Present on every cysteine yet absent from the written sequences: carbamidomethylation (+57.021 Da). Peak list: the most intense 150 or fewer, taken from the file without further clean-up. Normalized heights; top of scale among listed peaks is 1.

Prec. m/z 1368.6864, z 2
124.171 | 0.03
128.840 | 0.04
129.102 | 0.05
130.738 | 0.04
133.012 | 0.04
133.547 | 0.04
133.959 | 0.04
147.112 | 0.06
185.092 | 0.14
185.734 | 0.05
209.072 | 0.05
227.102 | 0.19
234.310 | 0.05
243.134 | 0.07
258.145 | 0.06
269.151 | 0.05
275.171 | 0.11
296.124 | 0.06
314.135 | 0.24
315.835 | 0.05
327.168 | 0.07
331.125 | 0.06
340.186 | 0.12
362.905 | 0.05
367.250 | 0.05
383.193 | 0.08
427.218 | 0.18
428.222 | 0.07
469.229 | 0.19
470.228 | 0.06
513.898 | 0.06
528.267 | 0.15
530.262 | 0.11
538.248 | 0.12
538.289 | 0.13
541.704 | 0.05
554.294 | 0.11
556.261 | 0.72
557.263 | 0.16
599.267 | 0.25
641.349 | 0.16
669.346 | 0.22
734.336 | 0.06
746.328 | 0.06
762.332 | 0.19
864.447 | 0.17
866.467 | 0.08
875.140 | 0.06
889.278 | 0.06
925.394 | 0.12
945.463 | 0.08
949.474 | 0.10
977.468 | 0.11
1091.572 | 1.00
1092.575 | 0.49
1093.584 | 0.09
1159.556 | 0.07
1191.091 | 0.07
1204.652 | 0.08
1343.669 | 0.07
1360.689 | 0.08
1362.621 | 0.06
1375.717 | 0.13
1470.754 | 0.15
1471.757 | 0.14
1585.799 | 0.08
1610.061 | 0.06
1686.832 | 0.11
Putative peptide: SPELEIPEGVFYNGIPQTNLYVEK [0.90]
Modifications: none; Molecular formula: C126H190N28O40; Calculated mass: 2735.3694 Da; Matched intensity: 64%; Cleavages seen: 11 of 23; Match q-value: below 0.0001; Residues whose order the peaks leave open: S1-P2, P7-Y12, N13-G14, P16-Q17, T18-L20, Y21-E23
What each peak is: y1-H2O+ 129.102; y1+ 147.112; b2+ 185.092; int. PE 227.102; int. EL 243.134; y2-H2O+ 258.145; b3-H2O+ 296.124; b3+ 314.135; int. PQT 327.168; int. PEL 340.186; int. PEGV 383.193; b4+ 427.218; b4+ isotope 428.222; int. PELE 469.229; a5+ 528.267; int. PEGVF 530.262; b5-H2O+ 538.248; y4+ 538.289; int. PQTNL 554.294; b5+ 556.261; b5+ isotope 557.263; a6+ 641.349; b6+ 669.346; y7+ 866.467; y9+ 1091.572; y9+ isotope 1092.575; y9+ 2nd isotope 1093.584; y10+ 1204.652; y12+ 1375.717

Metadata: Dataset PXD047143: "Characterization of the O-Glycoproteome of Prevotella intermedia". Species of origin: Prevotella intermedia ATCC 25611 = DSM 20706. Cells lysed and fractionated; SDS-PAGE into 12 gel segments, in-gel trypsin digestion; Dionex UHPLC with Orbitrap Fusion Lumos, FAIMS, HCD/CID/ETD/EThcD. Recorded for this sample: strain: ATCC 25611. Digestion enzyme: trypsin. Note that the instrument was Orbitrap Fusion Lumos.